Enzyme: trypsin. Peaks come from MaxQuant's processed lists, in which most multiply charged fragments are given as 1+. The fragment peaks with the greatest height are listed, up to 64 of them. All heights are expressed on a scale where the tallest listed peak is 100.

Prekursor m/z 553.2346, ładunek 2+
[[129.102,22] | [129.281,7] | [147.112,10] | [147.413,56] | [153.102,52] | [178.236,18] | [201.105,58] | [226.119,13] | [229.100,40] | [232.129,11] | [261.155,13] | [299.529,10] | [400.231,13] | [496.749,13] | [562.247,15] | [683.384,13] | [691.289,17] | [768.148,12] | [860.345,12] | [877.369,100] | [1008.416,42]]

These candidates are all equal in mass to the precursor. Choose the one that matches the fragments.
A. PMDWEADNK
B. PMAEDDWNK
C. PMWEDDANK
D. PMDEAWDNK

Choice C, PMWEDDANK.

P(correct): 99%
What each peak is:
* 147.112 = y1
* 261.155 = y2
* 562.247 = y5
* 691.289 = y6
* 877.369 = y7
* 1008.416 = y8
* 229.100 = b2
* 129.102 = y1-H2O
* 860.345 = y7-NH3
* 201.105 = a2